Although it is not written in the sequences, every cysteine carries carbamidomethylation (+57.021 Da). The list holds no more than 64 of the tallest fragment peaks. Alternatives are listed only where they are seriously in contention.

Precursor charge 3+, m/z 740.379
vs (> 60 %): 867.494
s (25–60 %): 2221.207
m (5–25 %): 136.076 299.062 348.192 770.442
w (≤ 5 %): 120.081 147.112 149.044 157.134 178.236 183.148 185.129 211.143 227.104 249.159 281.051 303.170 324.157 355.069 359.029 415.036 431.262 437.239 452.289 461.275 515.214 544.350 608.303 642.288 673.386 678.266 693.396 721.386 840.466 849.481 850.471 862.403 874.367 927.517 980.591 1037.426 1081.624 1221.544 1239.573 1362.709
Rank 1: ALYLGDNDFETLPPEIGNLK
ID confidence: almost certain, 99%
Could also be: nothing close
Mods: none
Calculated monoisotopic mass: 2218.1158 Da
Bond coverage: 12 of 19
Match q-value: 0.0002
Observed mass: 2218.115 Da
Residues whose order the peaks leave open: A1-L2, G5-D8, F9-E10, G17-L19
Matched peaks:
y1: 147.112
y4: 431.262
y5: 544.350
y6: 673.386
y7: 770.442
y8: 867.494
y9: 980.591
y10: 1081.624
b2: 185.129
b3: 348.192
b4: 461.275
b8: 862.403
b11: 1239.573
y8-18: 849.481
y8-17: 850.471
b11-18: 1221.544
a2: 157.134
internal LP-28: 183.148
internal LP: 211.143
internal PE: 227.104
internal PPE: 324.157
internal LPPE: 437.239
internal PPEIGN: 608.303
F immonium: 120.081
Y immonium: 136.076

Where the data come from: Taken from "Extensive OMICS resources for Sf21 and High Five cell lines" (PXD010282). Species listed for the study: Spodoptera frugiperda and Trichoplusia ni. Sample details: strain: High Five; material: cells; extract: tryptic peptides, high pH reversed-phase prefractionated; method: MaxQuant Andromeda peak list, HCD FTMS. Digestion protease: trypsin. Fragments with a clear isotope pattern were recalculated as singly charged ions.